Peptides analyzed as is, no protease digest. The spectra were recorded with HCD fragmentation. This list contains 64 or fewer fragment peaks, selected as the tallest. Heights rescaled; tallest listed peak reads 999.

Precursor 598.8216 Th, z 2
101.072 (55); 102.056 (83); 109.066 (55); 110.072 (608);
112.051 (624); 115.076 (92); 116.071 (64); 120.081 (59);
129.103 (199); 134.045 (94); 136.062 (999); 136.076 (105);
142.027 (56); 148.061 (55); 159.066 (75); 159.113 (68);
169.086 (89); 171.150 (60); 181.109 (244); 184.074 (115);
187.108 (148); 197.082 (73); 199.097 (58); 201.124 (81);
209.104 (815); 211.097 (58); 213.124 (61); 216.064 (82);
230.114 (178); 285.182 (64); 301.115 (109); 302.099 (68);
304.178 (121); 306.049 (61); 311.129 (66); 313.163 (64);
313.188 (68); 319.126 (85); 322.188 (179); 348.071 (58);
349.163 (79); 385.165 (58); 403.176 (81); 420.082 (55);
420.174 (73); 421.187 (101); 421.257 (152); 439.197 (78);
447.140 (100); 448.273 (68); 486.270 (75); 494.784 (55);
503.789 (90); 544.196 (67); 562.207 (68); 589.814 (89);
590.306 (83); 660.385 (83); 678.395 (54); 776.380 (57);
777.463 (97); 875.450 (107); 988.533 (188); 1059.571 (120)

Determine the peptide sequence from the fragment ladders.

Precursor m/z 598.8216, charge 2+, neutral mass 1195.629 Da.

y series, read from the C-terminus, starting from water plus a proton (19.018):
y1 134.045: +115.027 = D
y3 319.126: +185.081 = maybe A + N, or G + Q; order not shown
y4 420.174: +101.048 = T
y ion 776.380: +356.206 = a stretch of undetermined residues
y ion 875.450: +99.070 = V
y ion 988.533: +113.083 = L/I
y ion 1059.571: +71.038 = A
Between the last y ion and the whole peptide (MH+): 137.06 = H

b series, reading in from the N-terminus, initial value a proton (1.007):
b2 209.104: +208.097 = maybe A + H; order not shown
b3 322.188: +113.084 = L/I
b4 421.257: +99.069 = V
b6 678.395: +257.138 = maybe E + K, or R + T; order not shown
b7 777.463: +99.068 = V

Combined: HALV(257.138 Da)VT(185.081 Da)D. These steps give only the mass of each gap. Each L may be isoleucine.

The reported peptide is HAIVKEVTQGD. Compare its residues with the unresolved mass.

KE accounts for the 257.138 gap (calc. 257.138).
QG accounts for the 185.081 gap (calc. 185.080).
Its calculated mass is 1195.620 Da, and the precursor gives 1195.629.

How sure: confident
Fragment annotation: 209.104 [b2]; 110.072 [immonium H]; 181.109 [a2]; 988.533 [y9]; 322.188 [b3]; 230.114 [internal-TQ]; 421.257 [b4]; 304.178 [b3-H2O]; 1059.571 [y10]; 301.115 [y3-H2O]; 875.450 [y8]; 777.463 [b7]; 134.045 [y1]; 503.789 [b9++]; 589.814 [parent-H2O++]; 319.126 [y3]; 590.306 [parent-NH3++]; 102.056 [immonium E]; 660.385 [b6-H2O]; 201.124 [internal-VT]; 420.174 [y4]; 302.099 [y3-NH3]; 776.380 [y7]; 101.072 [immonium Q]; 494.784 [b9-H2O++]; 678.395 [b6]